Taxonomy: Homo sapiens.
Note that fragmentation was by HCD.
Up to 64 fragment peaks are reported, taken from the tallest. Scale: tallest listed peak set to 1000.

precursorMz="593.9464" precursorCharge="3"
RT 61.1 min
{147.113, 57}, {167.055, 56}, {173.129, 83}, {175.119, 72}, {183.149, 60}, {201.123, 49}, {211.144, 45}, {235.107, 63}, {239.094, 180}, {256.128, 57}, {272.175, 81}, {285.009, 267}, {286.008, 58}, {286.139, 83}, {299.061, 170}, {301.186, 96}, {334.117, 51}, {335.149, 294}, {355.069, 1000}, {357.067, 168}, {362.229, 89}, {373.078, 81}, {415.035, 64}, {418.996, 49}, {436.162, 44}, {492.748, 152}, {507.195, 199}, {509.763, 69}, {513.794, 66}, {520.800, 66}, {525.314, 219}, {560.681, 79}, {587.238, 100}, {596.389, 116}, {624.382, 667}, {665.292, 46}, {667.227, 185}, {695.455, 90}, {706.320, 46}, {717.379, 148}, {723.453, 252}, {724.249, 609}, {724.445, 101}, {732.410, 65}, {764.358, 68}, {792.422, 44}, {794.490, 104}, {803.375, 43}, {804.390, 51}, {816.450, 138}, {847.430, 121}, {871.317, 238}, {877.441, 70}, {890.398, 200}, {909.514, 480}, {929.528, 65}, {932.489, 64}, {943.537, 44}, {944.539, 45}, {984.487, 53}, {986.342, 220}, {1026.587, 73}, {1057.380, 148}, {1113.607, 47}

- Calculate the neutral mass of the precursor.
  First m/z − 1.00728, then × 3: 1778.817 Da.

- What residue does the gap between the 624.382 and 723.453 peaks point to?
  The match is valine (V): gap 99.071, residue mass 99.068.

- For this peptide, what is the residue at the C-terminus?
  Residue: arginine (R).

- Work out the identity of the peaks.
  - 175.12: y1
- 335.15: y2
- 507.20: y4
- 667.23: y5
- 334.12: y5 2+
- 724.25: y6
- 871.32: y7
- 436.16: y7 2+
- 986.34: y8
- 1057.38: y9
- 525.31: b5
- 624.38: b6
- 723.45: b7
- 362.23: b7 2+
- 794.49: b8
- 909.51: b9
- 1113.61: b11
- 596.39: a6
- 695.46: a7
- 173.13: int. SL-CO
- 201.12: int. SL
- 256.13: int. PAS
- 286.14: int. VAD

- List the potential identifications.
  RPASLVVADFGC(cam)GDC(cam)R (confidence 99%)

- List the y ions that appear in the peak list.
  y1, y2, y4, y5, y6, y7, y8 and y9.

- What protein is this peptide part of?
  Ribosomal RNA-processing protein 8 (RRP8, O43159), residues 306 to 321.

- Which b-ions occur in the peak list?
  b5, b6, b7, b8, b9 and b11.

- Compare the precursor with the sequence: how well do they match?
  Taking 593.9470 as the calculated m/z, the error equals -1.0 ppm.